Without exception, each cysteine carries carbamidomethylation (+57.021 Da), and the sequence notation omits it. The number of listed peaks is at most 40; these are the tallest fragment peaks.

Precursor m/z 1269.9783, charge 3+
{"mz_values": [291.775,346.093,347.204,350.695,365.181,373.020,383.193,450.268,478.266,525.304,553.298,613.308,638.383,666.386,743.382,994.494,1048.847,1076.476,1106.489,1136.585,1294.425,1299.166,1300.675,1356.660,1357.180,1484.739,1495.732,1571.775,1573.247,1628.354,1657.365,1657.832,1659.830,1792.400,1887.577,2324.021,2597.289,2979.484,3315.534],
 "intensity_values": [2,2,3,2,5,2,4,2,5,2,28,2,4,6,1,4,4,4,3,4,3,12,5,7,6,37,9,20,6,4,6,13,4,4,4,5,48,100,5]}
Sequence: [Gln->pyro-Glu]-QIASLGIYPAVDPLDSTSRQLDPLVVGQEHYDTAR, 0.90
Molecular formula: C168H263N45O56; Theoretical neutral mass: 3806.9115 Da; Precursor mass error: +0.4 ppm; Explained intensity: 75%; Cleavages seen: 11 of 34; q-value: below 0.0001; Measured neutral mass: 3806.913 Da; Residues the ladder does not order: Q1-I2, A3-S4, L5-G6, P9-V11, P13-D15, S16-D22, P23-V26, G27-D32, T33-R35
Fragment ions: 2979.484 (y27), 2597.289 (y23), 1484.739 (y13), 553.298 (b6), 1571.775 (y28++), 1299.166 (y23++), 1356.660 (y24++), 666.386 (b7), 478.266 (b5-H2O), 365.181 (b4-H2O), 638.383 (a7), 1792.400 (y33++), 383.193 (b4), 1136.585 (y20++), 1076.476 (y9), 347.204 (y3), 525.304 (a6)

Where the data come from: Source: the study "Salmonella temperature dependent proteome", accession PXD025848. The sample material stems from Salmonella enterica subsp. enterica serovar Typhimurium str. 14028S. Conditions of this sample: strain: 14028s (NCTC 12023); genotype: wild type; material: whole cell lysate; treatment: growth temperature 20 °C; medium: LB medium. Protein cleavage by trypsin. Note that the instrument was Q Exactive.